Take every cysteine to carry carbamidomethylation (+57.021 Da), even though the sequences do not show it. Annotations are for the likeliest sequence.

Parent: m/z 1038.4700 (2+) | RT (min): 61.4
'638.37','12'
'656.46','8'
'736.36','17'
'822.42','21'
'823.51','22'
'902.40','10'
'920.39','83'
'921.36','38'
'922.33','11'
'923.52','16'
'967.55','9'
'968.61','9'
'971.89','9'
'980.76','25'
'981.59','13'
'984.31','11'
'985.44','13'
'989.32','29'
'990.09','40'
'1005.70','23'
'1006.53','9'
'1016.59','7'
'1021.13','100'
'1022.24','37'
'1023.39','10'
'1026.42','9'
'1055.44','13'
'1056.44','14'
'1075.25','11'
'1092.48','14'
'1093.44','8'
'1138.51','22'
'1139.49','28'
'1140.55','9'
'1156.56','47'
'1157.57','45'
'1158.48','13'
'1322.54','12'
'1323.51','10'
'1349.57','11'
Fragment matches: 736.36 [y6], 823.51 [y7 +S], 920.39 [y8 +P], 1021.13 [y9 +T], 1092.48 [y10 +A], 1349.57 [y13 +GSL], 984.31 [b10], 1055.44 [b11 +A], 1156.56 [b12 +T], 638.37 [y6-H3PO4], 822.42 [y8-H3PO4], 902.40 [y8-H2O], 923.52 [y9-H3PO4], 967.55 [b10-NH3], 1138.51 [b12-H2O], 1139.49 [b12-NH3], 1322.54 [b14-H2O], 921.36 [y8 13C], 1022.24 [y9 13C], 1093.44 [y10 13C], 1140.55 [b12-NH3 13C], 1323.51 [b14-H2O 13C]
Peptide call: DPALDTNGSLATPSPS[Phospho]PEAR
Assignment confidence: more likely than not, 75%
Lower-ranked matches: DPALDTNGSLATPS[Phospho]PSPEAR, less likely, 10%
Protein: LIM domain-binding protein 3 (Ldb3, Q9JKS4) | Residues: 108-127 | Species: Mus musculus

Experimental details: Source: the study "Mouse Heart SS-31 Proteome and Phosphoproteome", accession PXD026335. The sample under study is from Mus musculus. Sample details: material: heart; extract: phosphopeptide enrichment (Fe-IMAC); method: LTQ Orbitrap Velos, CID ion trap MS/MS. The peptides result from digestion with trypsin. Peptide fragmentation: CID. Expect fragment mass errors of up to 0.5 m/z.